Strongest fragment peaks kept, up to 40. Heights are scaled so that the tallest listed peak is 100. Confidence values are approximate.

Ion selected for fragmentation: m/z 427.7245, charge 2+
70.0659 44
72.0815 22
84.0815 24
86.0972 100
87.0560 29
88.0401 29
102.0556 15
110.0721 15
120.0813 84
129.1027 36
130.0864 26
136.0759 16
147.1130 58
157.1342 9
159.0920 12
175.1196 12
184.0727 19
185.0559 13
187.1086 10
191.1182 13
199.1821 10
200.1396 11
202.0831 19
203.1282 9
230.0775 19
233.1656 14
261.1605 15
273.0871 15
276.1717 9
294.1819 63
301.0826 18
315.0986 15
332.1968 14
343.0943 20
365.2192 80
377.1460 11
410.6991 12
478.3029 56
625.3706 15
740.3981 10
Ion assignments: 147.1130: y1 +K | 294.1819: y2 +F | 365.2192: y3 +A | 478.3029: y4 +L | 625.3706: y5 +F | 740.3981: y6 +D | 230.0775: b2 +ND | 377.1460: b3 +F | 129.1027: y1-H2O | 130.0864: y1-NH3 | 276.1717: y2-H2O | 87.0560: a1 | 202.0831: a2 | 233.1656: internal-FL-CO | 261.1605: internal-FL | 332.1968: internal-FLA | 84.0815: immonium K-NH3 | 86.0972: immonium L/I | 88.0401: immonium D | 120.0813: immonium F
Possible sequences: {"NDFLAFK": 0.99}
Calculated monoisotopic mass: 853.4334 Da
Share of listed intensity explained: 69%
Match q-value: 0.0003
Protein match: tRNA ligase (SMACR_07337, A0A8S8ZJL0)
Residues: 512-518
Protein's organism: Sordaria macrospora
Observed mass: 853.434 Da

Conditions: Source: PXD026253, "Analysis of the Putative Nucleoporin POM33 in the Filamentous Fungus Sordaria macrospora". The analysed material came from Sordaria macrospora. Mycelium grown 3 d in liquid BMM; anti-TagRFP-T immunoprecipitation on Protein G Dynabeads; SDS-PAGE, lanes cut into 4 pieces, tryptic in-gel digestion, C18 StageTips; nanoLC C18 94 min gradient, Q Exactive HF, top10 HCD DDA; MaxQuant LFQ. Sample conditions: material: mycelium; medium: biomalt maize medium (BMM), liquid; time: 3 days growth; extract: anti-TagRFP-T pulldown, in-gel tryptic digest. Cleavage enzyme: trypsin. The instrument was Q Exactive HF. Multiply charged fragments may be listed at their singly charged m/z, since the data were charge-deconvoluted.